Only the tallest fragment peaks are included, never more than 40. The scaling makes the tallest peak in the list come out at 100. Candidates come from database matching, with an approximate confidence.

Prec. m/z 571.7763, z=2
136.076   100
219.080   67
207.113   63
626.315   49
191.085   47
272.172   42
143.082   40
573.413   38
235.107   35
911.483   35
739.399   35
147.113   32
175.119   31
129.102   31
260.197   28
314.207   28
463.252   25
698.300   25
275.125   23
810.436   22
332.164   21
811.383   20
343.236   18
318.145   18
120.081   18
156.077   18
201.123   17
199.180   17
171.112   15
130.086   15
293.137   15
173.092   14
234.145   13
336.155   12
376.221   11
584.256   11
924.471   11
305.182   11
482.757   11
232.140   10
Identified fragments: 156.077 -> y1 +H, 293.137 -> y2 +H, 584.256 -> y4 +YQ, 698.300 -> y5 +N, 811.383 -> y6 +L, 924.471 -> y7 +L, 219.080 -> b2 +SM, 332.164 -> b3 +L, 275.125 -> y2-18, 191.085 -> a2, 136.076 -> Imm-Y
Suggested sequence: SMLLNYQHH [very strong, 99%]
Formula: C50H75N15O14S
Calculated monoisotopic mass: 1141.5339 Da
Precursor error: +3.7 ppm
Intensity explained: 33%
Bond coverage: 6 of 8
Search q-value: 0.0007
Source protein: Transmembrane 9 superfamily member 2 (TM9SF2, Q99805)
Protein positions: 145-153
Precursor neutral mass: 1141.538 Da
Residues whose order the peaks leave open: S1-M2, Y6-Q7

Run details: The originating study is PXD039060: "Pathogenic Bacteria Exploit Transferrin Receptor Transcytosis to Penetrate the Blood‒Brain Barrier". Material from Homo sapiens was analysed. The sample: strain: HBMEC (human brain microvascular endothelial cells). The protease used was trypsin. Peptides were fragmented with HCD and the spectra were recorded on Q Exactive HF.